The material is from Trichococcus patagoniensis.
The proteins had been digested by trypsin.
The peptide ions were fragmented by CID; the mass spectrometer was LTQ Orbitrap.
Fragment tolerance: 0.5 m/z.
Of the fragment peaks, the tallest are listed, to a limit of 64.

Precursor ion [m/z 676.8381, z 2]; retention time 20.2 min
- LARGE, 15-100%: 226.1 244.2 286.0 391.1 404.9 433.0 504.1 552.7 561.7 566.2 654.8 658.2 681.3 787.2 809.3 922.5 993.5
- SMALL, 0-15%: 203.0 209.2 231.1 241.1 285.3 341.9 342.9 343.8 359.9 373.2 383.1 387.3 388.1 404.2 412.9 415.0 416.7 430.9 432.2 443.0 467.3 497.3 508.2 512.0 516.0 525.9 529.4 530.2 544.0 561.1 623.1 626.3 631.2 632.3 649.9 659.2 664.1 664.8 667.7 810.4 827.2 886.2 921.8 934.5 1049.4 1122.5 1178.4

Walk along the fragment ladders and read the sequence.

Precursor (2+) at m/z 676.8381: neutral mass 1351.662 Da.

y series (read from the C-terminus; start 19.018, water plus a proton):
y 467.3: +448.3 = an unassigned stretch
y 566.2: +98.9 = V
y 681.3: +115.1 = D
y 809.3: +128.0 = K/Q
y 922.5: +113.2 = L/I
y 993.5: +71.0 = A
y 1122.5: +129.0 = E
Gap between the last y ion and the whole peptide (MH+): 230.2 = tentatively D + D, or E + T, or M + V, order unknown

b-ion series, N-terminus onward, starting at 1.007 (a proton):
b2 231.1: +230.1 = tentatively D + D, or E + T, or M + V, order unknown
b3 359.9: +128.8 = E
b 1049.4: +689.5 = an unassigned stretch
b 1178.4: +129.0 = E
MH+ - H2O - last b ion: 156.3 = R

From b 1049.4, y 467.3 and the neutral mass: 163.0 = Y

These steps get as far as <230.1>EAL(K/Q)DVYER, leaving the gaps open. L is written for L/I.

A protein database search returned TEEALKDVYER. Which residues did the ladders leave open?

TE weighs 230.090, for the gap of 230.1.
Calculated mass 1351.662 Da; observed 1351.662 Da.

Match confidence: confident
Labelled peaks:
- 561.7: y9^2
- 809.3: y6
- 566.2: y4
- 286.0: y2-H2O
- 552.7: y9-H2O^2
- 922.5: y7
- 681.3: y5
- 993.5: y8
- 1122.5: y9
- 497.3: y8^2
- 667.7: parent-H2O^2
- 231.1: b2
- 467.3: y3
- 359.9: b3
- 626.3: y10^2
- 1178.4: b10
- 664.1: y5-NH3
- 1049.4: b9
- 203.0: a2
- 810.4: y6 isotope